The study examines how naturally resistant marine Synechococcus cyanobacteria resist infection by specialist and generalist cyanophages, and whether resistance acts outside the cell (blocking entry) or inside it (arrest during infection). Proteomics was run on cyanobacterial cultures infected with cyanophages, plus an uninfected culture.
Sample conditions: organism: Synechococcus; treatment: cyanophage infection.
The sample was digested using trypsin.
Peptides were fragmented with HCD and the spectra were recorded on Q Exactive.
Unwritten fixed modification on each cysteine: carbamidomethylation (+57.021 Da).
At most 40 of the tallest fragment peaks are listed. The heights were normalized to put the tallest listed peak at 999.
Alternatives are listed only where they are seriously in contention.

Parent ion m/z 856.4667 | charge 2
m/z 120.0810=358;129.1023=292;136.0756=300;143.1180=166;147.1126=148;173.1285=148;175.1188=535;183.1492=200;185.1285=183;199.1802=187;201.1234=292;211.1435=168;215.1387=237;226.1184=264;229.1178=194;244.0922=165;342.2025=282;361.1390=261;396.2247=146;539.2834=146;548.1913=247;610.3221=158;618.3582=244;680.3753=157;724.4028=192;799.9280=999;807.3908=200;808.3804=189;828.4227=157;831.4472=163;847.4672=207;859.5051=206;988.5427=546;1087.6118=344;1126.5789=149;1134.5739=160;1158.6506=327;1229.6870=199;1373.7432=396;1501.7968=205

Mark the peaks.
  173.1285 internal-LS-CO
  175.1188 y1
  183.1492 a2
  201.1234 internal-LS
  211.1435 b2
  226.1184 internal-PQ
  229.1178 internal-VE
  396.2247 b4
  618.3582 y6
  724.4028 b8
  799.9280 y16 2+
  847.4672 p-H2O 2+
  859.5051 y8
  988.5427 y9
  1087.6118 y10
  1158.6506 y11
  1229.6870 y12
  1373.7432 y14
  1501.7968 y15

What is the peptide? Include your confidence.
LPQGSAAVEQLSSGVLR
Confidence in the match: 99%